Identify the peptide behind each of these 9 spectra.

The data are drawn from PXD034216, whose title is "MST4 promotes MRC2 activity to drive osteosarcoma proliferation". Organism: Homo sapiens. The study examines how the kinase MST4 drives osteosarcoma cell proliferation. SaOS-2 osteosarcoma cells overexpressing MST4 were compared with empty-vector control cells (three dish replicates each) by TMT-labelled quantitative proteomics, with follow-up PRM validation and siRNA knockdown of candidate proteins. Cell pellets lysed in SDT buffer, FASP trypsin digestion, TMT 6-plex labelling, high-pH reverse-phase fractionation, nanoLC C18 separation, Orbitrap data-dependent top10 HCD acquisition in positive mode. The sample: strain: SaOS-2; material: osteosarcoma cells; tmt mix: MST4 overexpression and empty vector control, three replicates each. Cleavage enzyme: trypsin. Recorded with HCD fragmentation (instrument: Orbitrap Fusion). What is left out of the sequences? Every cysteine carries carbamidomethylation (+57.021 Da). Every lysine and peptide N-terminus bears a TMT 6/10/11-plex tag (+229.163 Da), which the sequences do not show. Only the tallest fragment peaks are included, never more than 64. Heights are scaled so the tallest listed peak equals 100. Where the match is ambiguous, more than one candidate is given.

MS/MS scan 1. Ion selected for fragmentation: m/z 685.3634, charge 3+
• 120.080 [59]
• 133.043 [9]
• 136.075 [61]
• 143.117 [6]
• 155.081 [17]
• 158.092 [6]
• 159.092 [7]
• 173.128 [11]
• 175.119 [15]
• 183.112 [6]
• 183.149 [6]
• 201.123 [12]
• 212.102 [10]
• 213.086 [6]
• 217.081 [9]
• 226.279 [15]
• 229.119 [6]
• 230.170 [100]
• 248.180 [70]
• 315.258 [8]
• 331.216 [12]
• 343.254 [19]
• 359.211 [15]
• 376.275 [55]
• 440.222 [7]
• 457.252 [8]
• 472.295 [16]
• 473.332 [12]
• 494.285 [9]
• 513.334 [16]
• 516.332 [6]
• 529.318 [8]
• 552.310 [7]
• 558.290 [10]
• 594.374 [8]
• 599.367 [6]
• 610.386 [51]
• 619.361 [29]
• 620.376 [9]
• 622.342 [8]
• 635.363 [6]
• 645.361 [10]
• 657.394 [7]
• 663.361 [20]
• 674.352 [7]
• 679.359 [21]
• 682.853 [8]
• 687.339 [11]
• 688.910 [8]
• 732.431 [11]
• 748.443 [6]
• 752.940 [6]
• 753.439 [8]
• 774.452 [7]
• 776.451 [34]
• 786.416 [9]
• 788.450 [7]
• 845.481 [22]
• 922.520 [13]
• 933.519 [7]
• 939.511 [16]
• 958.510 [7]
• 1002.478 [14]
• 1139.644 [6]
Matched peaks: 175.119 = y1 +R; 457.252 = y4 +PNA; 558.290 = y5 +T; 687.339 = y6 +E; 786.416 = y7 +V; 1002.478 = y9 +SE; 663.361 = b4; 776.451 = b5 +L; 939.511 = b6 +Y; 1139.644 = b8 +LS; 158.092 = y1-NH3; 440.222 = y4-NH3; 645.361 = b4-H2O; 679.359 = p-H2O^3; 120.080 = immonium F; 136.075 = immonium Y; 230.170 = whole tag
Leading candidate: FQGTLYLSEVETPNAR [99%]
Share of listed intensity explained: 40%; Bond coverage: 10 of 15; Order not shown by the fragments: F1-T4, P13-A15

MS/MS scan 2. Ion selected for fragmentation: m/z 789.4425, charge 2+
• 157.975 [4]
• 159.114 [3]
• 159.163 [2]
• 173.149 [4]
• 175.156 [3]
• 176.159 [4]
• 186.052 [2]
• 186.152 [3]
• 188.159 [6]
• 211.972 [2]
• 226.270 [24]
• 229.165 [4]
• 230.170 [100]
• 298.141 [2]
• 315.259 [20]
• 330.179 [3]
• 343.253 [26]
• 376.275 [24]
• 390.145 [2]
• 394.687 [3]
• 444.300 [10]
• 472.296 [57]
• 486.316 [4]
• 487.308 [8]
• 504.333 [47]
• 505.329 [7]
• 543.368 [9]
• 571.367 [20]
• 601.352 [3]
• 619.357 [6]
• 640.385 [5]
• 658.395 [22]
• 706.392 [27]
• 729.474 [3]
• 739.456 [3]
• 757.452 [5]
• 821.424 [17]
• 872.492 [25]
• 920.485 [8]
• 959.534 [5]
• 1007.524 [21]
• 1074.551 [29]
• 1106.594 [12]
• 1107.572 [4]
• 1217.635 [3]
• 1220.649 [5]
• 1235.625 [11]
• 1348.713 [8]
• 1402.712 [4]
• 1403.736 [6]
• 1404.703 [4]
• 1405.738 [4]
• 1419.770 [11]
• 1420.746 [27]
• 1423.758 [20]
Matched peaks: 376.275 = y1 +K; 504.333 = y2 +Q; 619.357 = y3 +D; 706.392 = y4 +S; 821.424 = y5 +D; 920.485 = y6 +V; 1007.524 = y7 +S; 1106.594 = y8 +V; 1235.625 = y9 +E; 343.253 = b1 +L; 472.296 = b2 +E; 571.367 = b3 +V; 658.395 = b4 +S; 872.492 = b6 +VD; 959.534 = b7 +S; 1074.551 = b8 +D; 487.308 = y2-NH3; 601.352 = y3-H2O; 1217.635 = y9-H2O; 640.385 = b4-H2O; 739.456 = b5-H2O; 315.259 = a1; 444.300 = a2; 543.368 = a3; 230.170 = whole tag
Leading candidate: LEVSVDSDQK [99%]
Share of listed intensity explained: 74%; Bond coverage: 9 of 9; Order not shown by the fragments: none

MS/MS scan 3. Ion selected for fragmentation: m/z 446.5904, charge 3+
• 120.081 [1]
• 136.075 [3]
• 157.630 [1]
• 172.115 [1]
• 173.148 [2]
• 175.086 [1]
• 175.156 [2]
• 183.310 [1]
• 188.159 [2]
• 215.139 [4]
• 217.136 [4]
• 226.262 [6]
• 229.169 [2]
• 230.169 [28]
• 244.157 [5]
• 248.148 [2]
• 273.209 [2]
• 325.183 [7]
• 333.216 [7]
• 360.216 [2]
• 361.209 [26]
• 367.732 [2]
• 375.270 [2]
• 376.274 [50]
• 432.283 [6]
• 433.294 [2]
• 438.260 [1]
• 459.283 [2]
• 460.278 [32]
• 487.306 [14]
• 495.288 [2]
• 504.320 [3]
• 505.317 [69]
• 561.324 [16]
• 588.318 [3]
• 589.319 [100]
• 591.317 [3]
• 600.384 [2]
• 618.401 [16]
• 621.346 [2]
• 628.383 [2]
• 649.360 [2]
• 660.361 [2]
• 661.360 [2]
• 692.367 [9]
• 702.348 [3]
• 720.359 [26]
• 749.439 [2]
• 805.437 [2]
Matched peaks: 376.274 = y1 +K; 505.317 = y2 +E; 618.401 = y3 +L; 749.439 = y4 +M; 361.209 = b1 +M; 460.278 = b2 +V; 589.319 = b3 +E; 720.359 = b4 +M; 487.306 = y2-H2O; 244.157 = y2-H2O^2; 600.384 = y3-H2O; 702.348 = b4-H2O; 333.216 = a1; 432.283 = a2; 561.324 = a3; 692.367 = a4; 230.169 = whole tag
Leading candidate: MVEMLEK [98%]
Share of listed intensity explained: 84%; Bond coverage: 6 of 6; Order not shown by the fragments: none

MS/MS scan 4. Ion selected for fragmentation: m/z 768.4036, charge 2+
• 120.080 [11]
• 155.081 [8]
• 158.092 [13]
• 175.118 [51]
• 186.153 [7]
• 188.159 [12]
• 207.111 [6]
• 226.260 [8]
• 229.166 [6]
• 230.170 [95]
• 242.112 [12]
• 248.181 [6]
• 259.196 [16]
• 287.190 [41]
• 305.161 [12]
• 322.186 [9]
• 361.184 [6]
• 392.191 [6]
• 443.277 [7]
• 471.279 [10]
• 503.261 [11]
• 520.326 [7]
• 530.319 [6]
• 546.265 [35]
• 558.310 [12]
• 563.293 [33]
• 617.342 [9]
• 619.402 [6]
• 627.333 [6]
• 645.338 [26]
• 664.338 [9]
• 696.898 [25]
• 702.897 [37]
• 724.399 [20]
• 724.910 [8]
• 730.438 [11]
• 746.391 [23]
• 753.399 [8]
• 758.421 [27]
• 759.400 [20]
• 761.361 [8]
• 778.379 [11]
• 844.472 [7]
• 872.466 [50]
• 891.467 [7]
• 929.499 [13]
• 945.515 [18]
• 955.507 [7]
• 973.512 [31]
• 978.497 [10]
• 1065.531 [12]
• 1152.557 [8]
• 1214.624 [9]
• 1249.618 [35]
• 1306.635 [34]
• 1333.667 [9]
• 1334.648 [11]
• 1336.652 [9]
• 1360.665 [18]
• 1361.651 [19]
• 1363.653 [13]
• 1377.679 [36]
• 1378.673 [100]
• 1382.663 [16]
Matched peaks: 175.118 = y1 +R; 322.186 = y2 +F; 563.293 = y5 +PGS; 664.338 = y6 +T; 778.379 = y7 +N; 891.467 = y8 +L; 978.497 = y9 +S; 1065.531 = y10 +S; 1152.557 = y11 +S; 1249.618 = y12 +P; 287.190 = b1 +G; 471.279 = b3 +PS; 558.310 = b4 +S; 645.338 = b5 +S; 758.421 = b6 +L; 872.466 = b7 +N; 973.512 = b8 +T; 1214.624 = b11 +PGS; 158.092 = y1-NH3; 305.161 = y2-NH3; 392.191 = y3-NH3; 546.265 = y5-NH3; 761.361 = y7-NH3; 627.333 = b5-H2O; 955.507 = b8-H2O; 259.196 = a1; 443.277 = a3; 617.342 = a5; 844.472 = a7; 945.515 = a8; 759.400 = p-H2O^2; 155.081 = PG internal; 242.112 = PGS internal; 120.080 = immonium F; 230.170 = whole tag
Leading candidate: GPSSSLNTPGSFR [99%]
Share of listed intensity explained: 58%; Bond coverage: 10 of 12; Order not shown by the fragments: P9-S11

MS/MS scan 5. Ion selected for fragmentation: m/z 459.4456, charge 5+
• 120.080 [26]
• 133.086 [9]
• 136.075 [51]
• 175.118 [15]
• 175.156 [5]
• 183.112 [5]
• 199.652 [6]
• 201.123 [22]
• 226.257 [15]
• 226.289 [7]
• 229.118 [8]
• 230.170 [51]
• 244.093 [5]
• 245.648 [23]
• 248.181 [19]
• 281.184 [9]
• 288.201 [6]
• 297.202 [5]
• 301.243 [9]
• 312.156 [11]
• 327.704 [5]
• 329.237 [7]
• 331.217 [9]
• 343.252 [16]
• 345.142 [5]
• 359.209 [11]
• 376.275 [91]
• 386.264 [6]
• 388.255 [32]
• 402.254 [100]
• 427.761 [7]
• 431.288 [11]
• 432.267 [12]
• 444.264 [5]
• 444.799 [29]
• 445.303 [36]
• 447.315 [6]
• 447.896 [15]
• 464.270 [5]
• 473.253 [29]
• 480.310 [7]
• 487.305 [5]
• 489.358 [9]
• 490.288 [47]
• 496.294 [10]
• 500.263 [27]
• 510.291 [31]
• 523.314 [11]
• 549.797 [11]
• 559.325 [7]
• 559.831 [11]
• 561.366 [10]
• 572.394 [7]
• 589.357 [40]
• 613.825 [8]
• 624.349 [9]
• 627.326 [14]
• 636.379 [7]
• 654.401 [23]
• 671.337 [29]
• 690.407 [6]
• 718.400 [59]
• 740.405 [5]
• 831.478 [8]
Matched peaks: 376.275 = y1 +K; 489.358 = y2 +I; 500.263 = b6^2; 549.797 = b7^2 +V; 613.825 = b8^2 +Q; 671.337 = b9^2 +D; 447.896 = b9^3; 120.080 = immonium F; 136.075 = immonium Y; 230.170 = whole tag
Leading candidate: RVDFHDVQDYADNIK [99%]
Share of listed intensity explained: 28%; Bond coverage: 6 of 14; Order not shown by the fragments: R1-D6, Y10-N13

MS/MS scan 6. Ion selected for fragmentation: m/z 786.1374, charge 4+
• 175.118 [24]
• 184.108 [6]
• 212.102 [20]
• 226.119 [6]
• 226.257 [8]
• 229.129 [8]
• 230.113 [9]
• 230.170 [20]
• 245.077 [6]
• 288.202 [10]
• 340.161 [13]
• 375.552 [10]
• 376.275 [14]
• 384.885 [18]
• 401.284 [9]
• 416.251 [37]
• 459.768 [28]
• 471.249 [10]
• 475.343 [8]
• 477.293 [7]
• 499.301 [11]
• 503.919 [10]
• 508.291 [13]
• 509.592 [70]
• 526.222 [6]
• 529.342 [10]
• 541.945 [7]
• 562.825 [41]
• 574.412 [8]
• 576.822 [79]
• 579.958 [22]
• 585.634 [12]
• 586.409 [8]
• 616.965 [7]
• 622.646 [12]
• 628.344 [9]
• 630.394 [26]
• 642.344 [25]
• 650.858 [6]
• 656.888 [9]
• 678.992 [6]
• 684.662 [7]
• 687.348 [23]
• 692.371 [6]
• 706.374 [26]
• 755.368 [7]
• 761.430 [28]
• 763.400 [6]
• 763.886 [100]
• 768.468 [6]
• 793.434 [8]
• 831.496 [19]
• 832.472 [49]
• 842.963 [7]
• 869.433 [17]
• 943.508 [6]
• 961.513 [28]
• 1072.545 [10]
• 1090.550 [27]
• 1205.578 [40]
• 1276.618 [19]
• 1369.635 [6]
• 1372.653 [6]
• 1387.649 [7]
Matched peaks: 175.118 = y1 +R; 288.202 = y2 +I; 401.284 = y3 +I; 529.342 = y4 +Q; 630.394 = y5 +T; 761.430 = y6 +M; 832.472 = y7 +A; 961.513 = y8 +E; 1090.550 = y9 +E; 1205.578 = y10 +D; 1276.618 = y11 +A; 831.496 = b3 +EKD; 416.251 = b3^2; 459.768 = b4^2 +S; 508.291 = b5^2 +P; 576.822 = b6^2 +H; 384.885 = b6^3; 642.344 = b7^2 +M; 706.374 = b8^2 +Q; 471.249 = b8^3; 763.886 = b9^2 +D; 509.592 = b9^3; 541.945 = b10^3 +P; 869.433 = b11^2 +N; 579.958 = b11^3; 622.646 = b12^3 +Q; 684.662 = b14^3 +AD; 943.508 = y8-H2O; 1072.545 = y9-H2O; 1387.649 = y12-NH3; 755.368 = b9-NH3^2; 184.108 = PN-CO internal; 212.102 = PN internal; 230.113 = TQ internal; 245.077 = DE internal; 340.161 = PNQ internal; 526.222 = PNQAD internal; 230.170 = whole tag
Leading candidate: EKDSPHMQDPNQADEEAMTQIIR [99%]
Share of listed intensity explained: 77%; Bond coverage: 20 of 22; Order not shown by the fragments: E1-D3

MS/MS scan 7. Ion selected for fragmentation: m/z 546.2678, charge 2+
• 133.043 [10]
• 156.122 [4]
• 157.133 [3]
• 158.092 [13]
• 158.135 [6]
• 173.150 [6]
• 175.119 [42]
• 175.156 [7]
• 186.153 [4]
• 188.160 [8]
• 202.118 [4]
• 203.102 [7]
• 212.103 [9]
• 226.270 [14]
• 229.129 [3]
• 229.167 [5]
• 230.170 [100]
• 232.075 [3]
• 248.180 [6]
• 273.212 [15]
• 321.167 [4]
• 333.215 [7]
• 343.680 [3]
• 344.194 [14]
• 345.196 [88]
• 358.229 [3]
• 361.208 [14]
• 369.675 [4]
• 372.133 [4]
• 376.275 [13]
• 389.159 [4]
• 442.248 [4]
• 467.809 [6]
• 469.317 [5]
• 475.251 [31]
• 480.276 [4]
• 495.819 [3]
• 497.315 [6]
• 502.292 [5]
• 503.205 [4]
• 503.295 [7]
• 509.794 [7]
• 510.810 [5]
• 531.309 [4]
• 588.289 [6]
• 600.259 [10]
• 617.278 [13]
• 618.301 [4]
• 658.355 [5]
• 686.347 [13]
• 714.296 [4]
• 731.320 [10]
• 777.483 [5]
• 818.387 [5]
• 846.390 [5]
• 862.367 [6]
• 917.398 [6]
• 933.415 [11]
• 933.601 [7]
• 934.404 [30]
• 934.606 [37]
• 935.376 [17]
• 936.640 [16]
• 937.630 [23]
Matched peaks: 175.119 = y1 +R; 617.278 = y5; 731.320 = y6 +N; 361.208 = b1 +M; 475.251 = b2 +N; 686.347 = b4 +PN; 158.092 = y1-NH3; 229.129 = y2-NH3; 389.159 = y3-NH3; 503.205 = y4-NH3; 714.296 = y6-NH3; 333.215 = a1; 658.355 = a4; 372.133 = PNC internal; 133.043 = immonium C(cam); 230.170 = whole tag
Leading candidate: MNPNCAR [99%]
Share of listed intensity explained: 37%; Bond coverage: 4 of 6; Order not shown by the fragments: P3-N4, C5-A6

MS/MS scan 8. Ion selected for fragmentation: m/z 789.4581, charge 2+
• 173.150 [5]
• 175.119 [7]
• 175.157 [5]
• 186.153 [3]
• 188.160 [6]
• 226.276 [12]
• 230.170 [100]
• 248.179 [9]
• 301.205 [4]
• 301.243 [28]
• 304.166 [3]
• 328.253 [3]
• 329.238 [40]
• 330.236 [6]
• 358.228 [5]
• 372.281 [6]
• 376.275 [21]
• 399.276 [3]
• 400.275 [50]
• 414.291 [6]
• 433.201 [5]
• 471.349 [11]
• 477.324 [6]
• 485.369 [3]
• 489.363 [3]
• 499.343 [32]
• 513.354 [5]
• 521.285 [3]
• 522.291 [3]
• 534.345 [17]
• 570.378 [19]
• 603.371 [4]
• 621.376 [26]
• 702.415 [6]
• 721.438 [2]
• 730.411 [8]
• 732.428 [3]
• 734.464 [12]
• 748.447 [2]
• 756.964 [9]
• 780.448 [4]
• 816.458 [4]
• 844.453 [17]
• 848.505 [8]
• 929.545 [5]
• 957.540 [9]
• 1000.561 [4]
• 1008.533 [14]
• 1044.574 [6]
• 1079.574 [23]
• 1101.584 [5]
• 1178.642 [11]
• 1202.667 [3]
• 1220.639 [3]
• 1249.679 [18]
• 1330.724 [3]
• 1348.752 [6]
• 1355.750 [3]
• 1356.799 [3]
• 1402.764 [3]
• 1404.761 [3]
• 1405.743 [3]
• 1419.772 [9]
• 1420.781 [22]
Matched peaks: 376.275 = y1 +K; 477.324 = y2 +T; 534.345 = y3 +G; 621.376 = y4 +S; 734.464 = y5 +L; 848.505 = y6 +N; 1008.533 = y7 +C; 1079.574 = y8 +A; 1178.642 = y9 +V; 1249.679 = y10 +A; 329.238 = b1 +V; 400.275 = b2 +A; 499.343 = b3 +V; 570.378 = b4 +A; 730.411 = b5 +C; 844.453 = b6 +N; 957.540 = b7 +L; 1044.574 = b8 +S; 1101.584 = b9 +G; 603.371 = y4-H2O; 301.243 = a1; 372.281 = a2; 471.349 = a3; 702.415 = a5; 816.458 = a6; 929.545 = a7; 780.448 = p-H2O^2; 230.170 = whole tag
Leading candidate: VAVACNLSGTK [99%]
Share of listed intensity explained: 74%; Bond coverage: 10 of 10; Order not shown by the fragments: none

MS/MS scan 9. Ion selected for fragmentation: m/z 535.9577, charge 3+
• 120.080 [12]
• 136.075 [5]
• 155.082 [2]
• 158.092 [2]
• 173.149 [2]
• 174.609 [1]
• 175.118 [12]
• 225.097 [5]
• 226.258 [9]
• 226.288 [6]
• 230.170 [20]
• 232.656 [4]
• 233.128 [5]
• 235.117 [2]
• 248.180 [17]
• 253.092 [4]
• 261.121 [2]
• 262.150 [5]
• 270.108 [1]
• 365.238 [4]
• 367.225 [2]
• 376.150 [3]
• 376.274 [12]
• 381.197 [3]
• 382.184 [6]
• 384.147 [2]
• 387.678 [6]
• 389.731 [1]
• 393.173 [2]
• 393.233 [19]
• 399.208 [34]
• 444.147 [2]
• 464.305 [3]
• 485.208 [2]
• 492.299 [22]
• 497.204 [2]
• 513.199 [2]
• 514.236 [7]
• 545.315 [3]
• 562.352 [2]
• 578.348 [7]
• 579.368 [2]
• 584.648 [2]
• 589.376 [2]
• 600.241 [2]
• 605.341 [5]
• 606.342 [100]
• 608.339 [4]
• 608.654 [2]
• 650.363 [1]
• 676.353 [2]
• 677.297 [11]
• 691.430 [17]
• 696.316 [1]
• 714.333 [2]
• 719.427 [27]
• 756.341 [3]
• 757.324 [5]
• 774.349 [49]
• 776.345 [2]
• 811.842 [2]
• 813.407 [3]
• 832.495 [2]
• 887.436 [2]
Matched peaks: 175.118 = y1 +R; 262.150 = y2 +S; 399.208 = y3 +H; 514.236 = y4 +D; 677.297 = y5 +Y; 774.349 = y6 +P; 387.678 = y6^2; 887.436 = y7 +L; 393.233 = b1 +Y; 492.299 = b2 +V; 606.342 = b3 +N; 719.427 = b4 +I; 158.092 = y1-NH3; 381.197 = y3-H2O; 382.184 = y3-NH3; 497.204 = y4-NH3; 756.341 = y6-H2O; 757.324 = y6-NH3; 365.238 = a1; 464.305 = a2; 578.348 = a3; 691.430 = a4; 225.097 = HS internal; 233.128 = PY-CO internal; 253.092 = DH internal; 261.121 = PY internal; 376.150 = PYD internal; 600.241 = PYDHS internal; 136.075 = immonium Y; 230.170 = whole tag
Leading candidate: YVNILPYDHSR [99%]
Share of listed intensity explained: 77%; Bond coverage: 10 of 10; Order not shown by the fragments: none